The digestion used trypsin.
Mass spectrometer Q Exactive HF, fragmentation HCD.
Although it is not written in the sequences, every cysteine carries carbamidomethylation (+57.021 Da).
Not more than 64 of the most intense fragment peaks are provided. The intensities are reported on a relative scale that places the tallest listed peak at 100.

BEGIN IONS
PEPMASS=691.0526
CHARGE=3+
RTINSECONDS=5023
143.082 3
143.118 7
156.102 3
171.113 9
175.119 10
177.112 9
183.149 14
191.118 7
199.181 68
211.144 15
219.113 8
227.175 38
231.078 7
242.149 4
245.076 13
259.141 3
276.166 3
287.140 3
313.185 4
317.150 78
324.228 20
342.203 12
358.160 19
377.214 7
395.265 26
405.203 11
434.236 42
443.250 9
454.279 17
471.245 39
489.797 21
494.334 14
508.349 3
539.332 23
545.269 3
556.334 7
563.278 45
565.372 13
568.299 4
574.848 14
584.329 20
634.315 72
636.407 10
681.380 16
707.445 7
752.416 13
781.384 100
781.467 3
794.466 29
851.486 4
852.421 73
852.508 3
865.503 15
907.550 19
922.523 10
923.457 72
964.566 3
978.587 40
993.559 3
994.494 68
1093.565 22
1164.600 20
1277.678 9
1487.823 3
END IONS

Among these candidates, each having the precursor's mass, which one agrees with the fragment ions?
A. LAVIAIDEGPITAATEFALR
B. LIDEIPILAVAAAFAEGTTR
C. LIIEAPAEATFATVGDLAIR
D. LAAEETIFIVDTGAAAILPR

The answer is B, LIDEIPILAVAAAFAEGTTR. How many b and y ions does each candidate match? 1 for A, 22 for B, 2 for C and 1 for D.

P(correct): 99%
Assignments:
ion	m/z
y7	781.38
y8	852.42
y6	634.32
y9	923.46
a2	199.18
y10	994.49
y5	563.28
y4	434.24
b9	978.59
b4	471.25
b2	227.18
b7	794.47
int. PILA	395.27
y11	1093.57
int. IPI	324.23
b5	584.33
y12	1164.60
b8	907.55
int. IDE	358.16
b6	681.38
int. IP	211.14
int. IP-CO	183.15
int. PILAV	494.33
int. DE	245.08
int. PILAVA	565.37
b3	342.20
y1	175.12
int. AV	171.11
a4	443.25
y13	1277.68
int. AF	219.11
a5	556.33
int. AF-CO	191.12
y3	377.21
int. AV-CO	143.12
int. AVA	242.15
int. AVAA	313.19
y15	1487.82
y5-H2O	545.27
y2	276.17
y2-NH3	259.14
int. AA	143.08